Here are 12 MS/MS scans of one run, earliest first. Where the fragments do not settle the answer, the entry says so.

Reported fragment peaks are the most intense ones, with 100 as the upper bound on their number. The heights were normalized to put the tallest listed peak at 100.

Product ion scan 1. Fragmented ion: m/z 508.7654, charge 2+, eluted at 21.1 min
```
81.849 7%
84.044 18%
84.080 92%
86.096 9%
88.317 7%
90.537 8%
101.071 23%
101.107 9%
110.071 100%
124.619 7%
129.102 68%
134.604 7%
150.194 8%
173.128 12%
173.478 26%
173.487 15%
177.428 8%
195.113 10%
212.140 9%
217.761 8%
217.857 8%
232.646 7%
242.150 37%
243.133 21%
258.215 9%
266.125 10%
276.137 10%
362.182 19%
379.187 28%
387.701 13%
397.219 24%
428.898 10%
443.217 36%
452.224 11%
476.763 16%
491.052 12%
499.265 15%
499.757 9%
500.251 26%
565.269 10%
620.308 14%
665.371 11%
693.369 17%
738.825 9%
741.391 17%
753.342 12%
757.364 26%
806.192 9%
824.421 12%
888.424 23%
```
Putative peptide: KM(+15.99)SGTVHQI
P(correct): 90%
Elemental formula: C42H73N13O14S; Bonds covered: 5 of 8; Precursor neutral mass: 1015.516 Da; Order taken from the database: S3-V6
Peak identities: {"immonium H": 110.071, "immonium K-NH3": 84.080, "y2-H2O": 242.150, "b8 2+": 443.217, "b7 2+": 379.187, "precursor-NH3 2+": 500.251, "b7": 757.364, "y3": 397.219, "y8": 888.424, "immonium Q": 101.071, "y2-NH3": 243.133, "immonium Q-NH3": 84.044, "y7": 741.391, "b7-CH4SO": 693.369, "precursor-CH4SO 2+": 476.763, "b6": 620.308, "y8-CH4SO": 824.421, "b2": 276.137, "b2-CH4SO": 212.140, "precursor-H2O 2+": 499.757, "a1": 101.107, "immonium L/I": 86.096}

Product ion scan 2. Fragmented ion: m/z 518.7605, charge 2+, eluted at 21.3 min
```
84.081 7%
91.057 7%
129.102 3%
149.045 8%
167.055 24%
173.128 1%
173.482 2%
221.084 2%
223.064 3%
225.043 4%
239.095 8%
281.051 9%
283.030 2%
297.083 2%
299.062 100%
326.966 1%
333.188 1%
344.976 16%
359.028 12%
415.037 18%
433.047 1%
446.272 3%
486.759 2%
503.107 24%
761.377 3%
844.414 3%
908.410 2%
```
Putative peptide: KM(+15.99)EADARSI
P(correct): 75%
Precursor neutral mass: 1035.506 Da
Peak identities: {"immonium K-NH3": 84.081, "y4": 446.272, "y7": 761.377, "y8-CH4SO": 844.414, "precursor-CH4SO 2+": 486.759, "y8": 908.410}

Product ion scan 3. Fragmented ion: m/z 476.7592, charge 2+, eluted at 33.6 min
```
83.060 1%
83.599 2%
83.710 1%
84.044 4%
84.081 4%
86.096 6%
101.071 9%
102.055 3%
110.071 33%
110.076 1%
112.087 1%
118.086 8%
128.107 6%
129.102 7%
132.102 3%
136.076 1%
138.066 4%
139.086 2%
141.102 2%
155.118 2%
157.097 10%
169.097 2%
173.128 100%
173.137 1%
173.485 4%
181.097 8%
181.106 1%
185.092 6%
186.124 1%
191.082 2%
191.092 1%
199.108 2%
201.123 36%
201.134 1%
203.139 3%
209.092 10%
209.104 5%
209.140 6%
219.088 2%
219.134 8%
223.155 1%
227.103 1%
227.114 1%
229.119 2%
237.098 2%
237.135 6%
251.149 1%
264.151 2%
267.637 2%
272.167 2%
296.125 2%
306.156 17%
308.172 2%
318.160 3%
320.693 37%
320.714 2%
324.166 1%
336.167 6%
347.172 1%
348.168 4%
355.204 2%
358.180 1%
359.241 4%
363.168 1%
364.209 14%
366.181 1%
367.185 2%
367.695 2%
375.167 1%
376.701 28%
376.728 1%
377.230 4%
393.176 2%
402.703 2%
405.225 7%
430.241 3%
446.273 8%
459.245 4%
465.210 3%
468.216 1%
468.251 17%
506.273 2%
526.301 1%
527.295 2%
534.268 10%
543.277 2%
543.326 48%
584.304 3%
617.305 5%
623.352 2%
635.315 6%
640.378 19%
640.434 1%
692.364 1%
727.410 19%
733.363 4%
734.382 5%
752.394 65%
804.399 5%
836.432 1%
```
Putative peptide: TVPAHVETV
P(correct): 65%
Precursor neutral mass: 951.504 Da
Peak identities: {"a2": 173.128, "y7": 752.394, "b2": 201.123, "immonium H": 110.071, "y7 2+": 376.701, "internal PAH": 306.156, "internal PAHVE": 534.268, "y2": 219.134, "y1": 118.086, "internal VPAH": 405.225, "internal PAHVET": 635.315, "internal HV": 237.135, "internal HV-CO": 209.140, "b7": 734.382, "internal AH": 209.104, "immonium E-H2O": 84.044, "y5": 584.304, "immonium E": 102.055, "b5": 506.273, "internal VE": 229.119, "b7 2+": 367.695, "internal PA-CO": 141.102, "internal PA": 169.097, "internal AHV": 308.172}

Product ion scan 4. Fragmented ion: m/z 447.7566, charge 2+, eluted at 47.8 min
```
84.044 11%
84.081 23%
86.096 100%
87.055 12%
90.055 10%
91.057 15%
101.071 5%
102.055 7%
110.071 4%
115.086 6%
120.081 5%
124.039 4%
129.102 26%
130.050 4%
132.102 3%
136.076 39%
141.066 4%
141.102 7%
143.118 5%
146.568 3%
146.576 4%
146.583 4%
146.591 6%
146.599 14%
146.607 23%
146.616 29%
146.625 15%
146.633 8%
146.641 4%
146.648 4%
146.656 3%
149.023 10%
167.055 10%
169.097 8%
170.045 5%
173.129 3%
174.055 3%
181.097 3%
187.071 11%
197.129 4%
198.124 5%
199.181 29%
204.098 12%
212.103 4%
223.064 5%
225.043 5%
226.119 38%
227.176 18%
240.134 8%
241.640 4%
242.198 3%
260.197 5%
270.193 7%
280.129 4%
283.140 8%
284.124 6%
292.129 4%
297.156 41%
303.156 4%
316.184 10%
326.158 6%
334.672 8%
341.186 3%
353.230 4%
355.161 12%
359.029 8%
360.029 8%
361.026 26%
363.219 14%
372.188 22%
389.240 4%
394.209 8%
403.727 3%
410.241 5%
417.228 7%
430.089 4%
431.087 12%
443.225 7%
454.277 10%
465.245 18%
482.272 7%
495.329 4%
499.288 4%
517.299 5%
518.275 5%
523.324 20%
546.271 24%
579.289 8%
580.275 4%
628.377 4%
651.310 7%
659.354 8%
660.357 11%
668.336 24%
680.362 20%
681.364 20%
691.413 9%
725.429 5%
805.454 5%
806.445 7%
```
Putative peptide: ILPQAPANA
P(correct): 85%
Elemental formula: C40H67N11O12; Bonds covered: 5 of 8; Precursor neutral mass: 893.499 Da; Order taken from the database: P3-Q4, P6-A7
Peak identities: {"immonium L/I": 86.096, "internal PQA": 297.156, "a2": 199.181, "y7": 668.336, "y4": 372.188, "b5": 523.324, "b2": 227.176, "internal PQAPA": 465.245, "y2": 204.098, "y4-NH3": 355.161, "immonium N": 87.055, "immonium Q-NH3": 84.044, "y2-NH3": 187.071, "y1": 90.055, "b7": 691.413, "internal APA": 240.134, "internal PAN": 283.140, "internal PQAPAN": 579.289, "internal PQAP": 394.209, "y5": 443.225, "y7-NH3": 651.310, "immonium Q": 101.071, "b8": 805.454, "internal LPQA": 410.241, "a5": 495.329}
Likely also present: RLM(+15.99)EIYQEKL/3 at m/z 446.91, with y1 132.102, y2 260.197, b2 270.193, y3 389.240, b3 417.228, y4 517.299, b4 546.271, b5 659.354, y5 680.362

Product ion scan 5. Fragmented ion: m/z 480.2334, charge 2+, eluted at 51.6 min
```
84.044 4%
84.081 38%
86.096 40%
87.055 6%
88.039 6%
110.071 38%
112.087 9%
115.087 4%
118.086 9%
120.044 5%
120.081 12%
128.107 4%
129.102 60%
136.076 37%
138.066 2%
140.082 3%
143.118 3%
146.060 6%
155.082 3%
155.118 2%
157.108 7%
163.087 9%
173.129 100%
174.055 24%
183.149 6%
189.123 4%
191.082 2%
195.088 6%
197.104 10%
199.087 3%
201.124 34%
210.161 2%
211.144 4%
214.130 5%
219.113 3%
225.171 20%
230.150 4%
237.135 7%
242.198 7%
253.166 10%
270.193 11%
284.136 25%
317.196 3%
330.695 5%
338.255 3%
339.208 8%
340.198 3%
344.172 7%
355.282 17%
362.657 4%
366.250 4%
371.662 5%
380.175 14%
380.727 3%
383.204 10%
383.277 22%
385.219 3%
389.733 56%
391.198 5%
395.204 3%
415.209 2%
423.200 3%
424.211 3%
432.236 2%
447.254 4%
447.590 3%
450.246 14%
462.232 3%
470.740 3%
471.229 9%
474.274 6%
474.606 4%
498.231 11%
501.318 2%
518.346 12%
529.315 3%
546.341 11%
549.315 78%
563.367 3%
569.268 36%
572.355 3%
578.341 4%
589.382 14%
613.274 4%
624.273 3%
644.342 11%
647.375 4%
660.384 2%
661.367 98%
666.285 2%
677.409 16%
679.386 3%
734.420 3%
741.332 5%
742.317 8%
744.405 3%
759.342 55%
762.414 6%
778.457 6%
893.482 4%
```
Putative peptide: no confident match
Precursor neutral mass: 958.452 Da
Seems to contain ions of: RLIYDTKGRFAV/3 at m/z 480.28, with y1 118.086, y2 189.123, b2 270.193, b3 383.277, b4 546.341, y5 549.315, b5 661.367, y6 677.409, b6 762.414, y7 778.457, y8 893.482

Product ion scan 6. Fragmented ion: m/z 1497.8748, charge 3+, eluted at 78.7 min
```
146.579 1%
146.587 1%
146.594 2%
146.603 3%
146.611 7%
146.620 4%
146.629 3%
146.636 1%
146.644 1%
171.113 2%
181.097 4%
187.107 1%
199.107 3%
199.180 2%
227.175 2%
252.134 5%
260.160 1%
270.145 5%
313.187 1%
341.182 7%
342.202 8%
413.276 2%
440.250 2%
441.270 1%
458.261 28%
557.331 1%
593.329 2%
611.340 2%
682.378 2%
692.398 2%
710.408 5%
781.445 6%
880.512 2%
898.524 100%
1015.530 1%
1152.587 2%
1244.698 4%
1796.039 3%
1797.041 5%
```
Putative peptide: not identified
Precursor neutral mass: 4490.603 Da

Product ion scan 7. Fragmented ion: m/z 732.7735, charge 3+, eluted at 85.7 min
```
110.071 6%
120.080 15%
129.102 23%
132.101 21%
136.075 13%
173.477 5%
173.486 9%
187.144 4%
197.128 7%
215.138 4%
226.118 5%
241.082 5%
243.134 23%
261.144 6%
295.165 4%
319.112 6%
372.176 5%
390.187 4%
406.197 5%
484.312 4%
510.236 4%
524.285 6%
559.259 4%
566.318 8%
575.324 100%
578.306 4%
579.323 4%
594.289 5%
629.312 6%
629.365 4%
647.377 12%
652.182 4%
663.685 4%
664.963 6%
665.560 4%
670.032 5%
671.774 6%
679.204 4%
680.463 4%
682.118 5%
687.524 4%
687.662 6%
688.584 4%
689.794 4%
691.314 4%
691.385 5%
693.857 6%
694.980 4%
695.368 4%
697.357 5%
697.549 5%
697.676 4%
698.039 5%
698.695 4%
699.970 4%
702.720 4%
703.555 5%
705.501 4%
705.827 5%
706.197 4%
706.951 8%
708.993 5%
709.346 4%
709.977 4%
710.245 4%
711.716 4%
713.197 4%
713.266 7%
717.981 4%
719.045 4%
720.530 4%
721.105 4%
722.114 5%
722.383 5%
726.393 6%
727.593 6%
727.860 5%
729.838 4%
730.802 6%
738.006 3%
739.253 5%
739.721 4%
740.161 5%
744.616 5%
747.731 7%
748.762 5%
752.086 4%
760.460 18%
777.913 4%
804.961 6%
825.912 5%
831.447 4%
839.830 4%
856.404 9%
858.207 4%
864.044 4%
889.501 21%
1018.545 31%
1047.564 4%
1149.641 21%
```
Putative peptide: none found
Precursor neutral mass: 2195.299 Da

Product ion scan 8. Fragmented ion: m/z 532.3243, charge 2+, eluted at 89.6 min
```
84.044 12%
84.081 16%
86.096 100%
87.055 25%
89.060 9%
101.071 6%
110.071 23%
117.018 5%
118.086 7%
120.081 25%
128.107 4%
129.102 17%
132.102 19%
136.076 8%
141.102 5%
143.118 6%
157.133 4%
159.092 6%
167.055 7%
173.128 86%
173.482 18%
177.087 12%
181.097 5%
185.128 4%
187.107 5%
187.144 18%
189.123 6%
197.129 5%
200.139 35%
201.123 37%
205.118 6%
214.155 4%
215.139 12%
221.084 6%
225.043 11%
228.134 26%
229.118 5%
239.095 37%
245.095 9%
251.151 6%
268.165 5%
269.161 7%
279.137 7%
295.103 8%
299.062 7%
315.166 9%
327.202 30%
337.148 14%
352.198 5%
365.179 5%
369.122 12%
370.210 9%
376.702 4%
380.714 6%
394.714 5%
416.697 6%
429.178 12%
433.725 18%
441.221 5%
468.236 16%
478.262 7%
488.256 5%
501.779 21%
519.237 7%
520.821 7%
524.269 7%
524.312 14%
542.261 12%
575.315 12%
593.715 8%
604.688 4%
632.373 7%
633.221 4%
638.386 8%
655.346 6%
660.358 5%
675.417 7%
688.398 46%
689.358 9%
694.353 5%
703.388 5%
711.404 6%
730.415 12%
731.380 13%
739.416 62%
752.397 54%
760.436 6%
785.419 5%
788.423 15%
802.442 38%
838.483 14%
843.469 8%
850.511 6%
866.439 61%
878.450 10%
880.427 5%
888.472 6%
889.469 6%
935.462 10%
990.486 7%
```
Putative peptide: no confident match
Precursor neutral mass: 1062.634 Da

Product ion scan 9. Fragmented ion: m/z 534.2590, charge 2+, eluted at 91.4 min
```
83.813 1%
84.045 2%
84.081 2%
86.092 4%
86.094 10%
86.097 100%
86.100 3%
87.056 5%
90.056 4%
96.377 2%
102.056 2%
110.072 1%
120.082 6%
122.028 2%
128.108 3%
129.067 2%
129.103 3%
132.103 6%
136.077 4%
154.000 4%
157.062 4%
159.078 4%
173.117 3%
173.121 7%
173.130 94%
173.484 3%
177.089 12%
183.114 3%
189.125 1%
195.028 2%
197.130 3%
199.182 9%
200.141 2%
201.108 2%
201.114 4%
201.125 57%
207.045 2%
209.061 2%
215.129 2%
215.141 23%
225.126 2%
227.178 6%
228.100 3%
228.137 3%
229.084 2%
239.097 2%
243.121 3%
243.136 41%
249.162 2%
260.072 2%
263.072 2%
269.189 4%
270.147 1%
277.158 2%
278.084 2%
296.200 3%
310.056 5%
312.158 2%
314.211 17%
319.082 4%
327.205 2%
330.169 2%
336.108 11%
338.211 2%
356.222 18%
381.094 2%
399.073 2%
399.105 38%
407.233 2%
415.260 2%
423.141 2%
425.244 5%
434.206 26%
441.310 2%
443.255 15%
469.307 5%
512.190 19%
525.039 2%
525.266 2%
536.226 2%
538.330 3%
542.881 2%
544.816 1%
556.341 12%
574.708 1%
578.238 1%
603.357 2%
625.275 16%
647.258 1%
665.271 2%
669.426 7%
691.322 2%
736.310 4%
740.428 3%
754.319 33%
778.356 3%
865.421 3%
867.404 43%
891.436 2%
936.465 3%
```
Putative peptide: TVLEAMM(+15.99)VSA
P(correct): 45%
Other possibilities: TVLEAM(+15.99)MVSA (prob. 45%)
Precursor neutral mass: 1066.503 Da
Peak identities for the first candidate: {"immonium L/I": 86.097, "a2": 173.130, "b2": 201.125, "y8": 867.404, "internal LE": 243.136, "y7": 754.319, "internal LE-CO": 215.141, "b3": 314.211, "y6": 625.275, "b4": 443.255, "y2": 177.089, "b4-H2O": 425.244, "y7-H2O": 736.310, "y1": 90.056, "y2-H2O": 159.078, "b2-H2O": 183.114, "b3-H2O": 296.200, "immonium E": 102.056, "y5-H2O": 536.226, "internal LE-H2O": 225.126, "a4": 415.260, "immonium E-H2O": 84.045, "b8": 891.436}

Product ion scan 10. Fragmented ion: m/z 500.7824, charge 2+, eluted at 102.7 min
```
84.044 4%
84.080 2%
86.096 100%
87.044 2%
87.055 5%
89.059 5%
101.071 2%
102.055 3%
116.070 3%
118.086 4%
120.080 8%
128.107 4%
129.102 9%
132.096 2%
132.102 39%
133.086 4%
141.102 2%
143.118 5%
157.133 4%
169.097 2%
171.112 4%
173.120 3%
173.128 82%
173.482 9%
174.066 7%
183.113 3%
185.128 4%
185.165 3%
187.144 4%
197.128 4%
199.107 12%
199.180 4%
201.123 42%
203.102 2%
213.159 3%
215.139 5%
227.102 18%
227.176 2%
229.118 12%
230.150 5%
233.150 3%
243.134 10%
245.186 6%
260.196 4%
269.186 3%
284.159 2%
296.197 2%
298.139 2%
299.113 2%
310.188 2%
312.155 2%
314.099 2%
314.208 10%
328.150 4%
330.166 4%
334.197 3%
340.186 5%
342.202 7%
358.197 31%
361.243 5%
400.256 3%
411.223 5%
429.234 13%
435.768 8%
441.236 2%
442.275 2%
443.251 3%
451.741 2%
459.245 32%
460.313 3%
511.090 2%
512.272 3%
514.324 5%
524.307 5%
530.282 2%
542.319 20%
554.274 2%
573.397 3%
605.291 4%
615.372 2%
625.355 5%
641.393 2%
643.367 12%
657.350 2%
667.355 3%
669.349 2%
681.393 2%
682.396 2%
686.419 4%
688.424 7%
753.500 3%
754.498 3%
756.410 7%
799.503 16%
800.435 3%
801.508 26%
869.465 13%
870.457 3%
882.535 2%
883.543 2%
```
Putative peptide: SLIDTIPEL
P(correct): 85%
Elemental formula: C45H77N9O16; Bonds covered: 6 of 8; Precursor neutral mass: 999.550 Da; Order taken from the database: S1-L2, P7-E8
Peak identities: {"immonium L/I": 86.096, "a2": 173.128, "b2": 201.123, "y1": 132.102, "y3": 358.197, "internal PE": 227.102, "b8": 869.465, "b4": 429.234, "b6": 643.367, "internal PE-CO": 199.107, "internal ID": 229.118, "b3": 314.208, "y2-H2O": 243.134, "internal LID": 342.202, "internal TI": 215.139, "y3-H2O": 340.186, "b4-H2O": 411.223, "b6-H2O": 625.355, "internal TI-H2O": 197.128, "internal LI-CO": 199.180, "internal IDT": 330.166, "immonium E-H2O": 84.044, "internal TI-CO": 187.144, "internal LIDT": 443.251, "b5-H2O": 512.272, "y7": 800.435, "immonium E": 102.055, "b2-H2O": 183.113, "a6": 615.372, "b5": 530.282, "b3-H2O": 296.197, "internal LI": 227.176, "internal IDT-H2O": 312.155, "y6-H2O": 669.349, "internal TIPE": 441.236}

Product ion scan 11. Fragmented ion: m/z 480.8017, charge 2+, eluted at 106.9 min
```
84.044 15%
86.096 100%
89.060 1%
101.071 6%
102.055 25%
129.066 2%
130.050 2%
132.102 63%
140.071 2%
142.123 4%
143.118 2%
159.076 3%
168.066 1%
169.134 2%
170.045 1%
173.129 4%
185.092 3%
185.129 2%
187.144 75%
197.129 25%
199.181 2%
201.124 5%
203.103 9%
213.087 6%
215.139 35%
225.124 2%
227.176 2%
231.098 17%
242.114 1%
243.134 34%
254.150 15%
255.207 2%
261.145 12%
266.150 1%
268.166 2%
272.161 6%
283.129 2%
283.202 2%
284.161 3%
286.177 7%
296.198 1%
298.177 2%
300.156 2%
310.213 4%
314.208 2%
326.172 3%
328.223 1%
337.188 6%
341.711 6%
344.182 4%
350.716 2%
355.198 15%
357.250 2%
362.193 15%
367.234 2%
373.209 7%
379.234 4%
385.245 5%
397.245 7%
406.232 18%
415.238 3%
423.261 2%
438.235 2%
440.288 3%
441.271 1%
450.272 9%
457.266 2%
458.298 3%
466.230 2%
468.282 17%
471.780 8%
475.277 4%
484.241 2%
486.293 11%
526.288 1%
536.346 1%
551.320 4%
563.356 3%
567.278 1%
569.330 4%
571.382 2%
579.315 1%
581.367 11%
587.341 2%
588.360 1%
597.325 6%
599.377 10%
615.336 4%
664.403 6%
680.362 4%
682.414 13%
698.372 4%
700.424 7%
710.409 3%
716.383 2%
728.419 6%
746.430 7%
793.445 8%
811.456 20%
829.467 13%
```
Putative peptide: none found
Precursor neutral mass: 959.589 Da

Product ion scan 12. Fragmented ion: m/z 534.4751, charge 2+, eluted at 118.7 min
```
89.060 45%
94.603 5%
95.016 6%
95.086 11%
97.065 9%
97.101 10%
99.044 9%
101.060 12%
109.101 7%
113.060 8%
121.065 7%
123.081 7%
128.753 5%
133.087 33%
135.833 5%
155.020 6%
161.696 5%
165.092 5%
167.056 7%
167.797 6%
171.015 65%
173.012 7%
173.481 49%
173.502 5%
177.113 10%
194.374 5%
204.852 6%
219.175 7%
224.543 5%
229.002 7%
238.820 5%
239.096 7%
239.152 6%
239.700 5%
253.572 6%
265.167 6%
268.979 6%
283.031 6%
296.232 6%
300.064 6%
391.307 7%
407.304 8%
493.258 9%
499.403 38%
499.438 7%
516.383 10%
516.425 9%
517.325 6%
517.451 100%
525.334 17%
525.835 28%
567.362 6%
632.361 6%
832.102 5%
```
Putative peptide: no reliable match
Precursor neutral mass: 1066.936 Da

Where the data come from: The sample was taken from Homo sapiens. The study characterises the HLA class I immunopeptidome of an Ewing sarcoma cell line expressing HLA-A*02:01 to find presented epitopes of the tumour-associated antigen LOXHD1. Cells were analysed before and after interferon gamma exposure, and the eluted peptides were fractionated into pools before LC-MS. Recorded for this sample: run type: fraction series; strain: SK-N-MC expressing HLA-A*02:01; material: cells; health: Ewing sarcoma; treatment: interferon gamma; dose: 100 IU/mL; time: 24 h; extract: HLA class I peptides (bb7.2 immunoprecipitation); fraction: 1. Prep note: protease digestion skipped. Peptides were fragmented with HCD and the spectra were recorded on Orbitrap Fusion.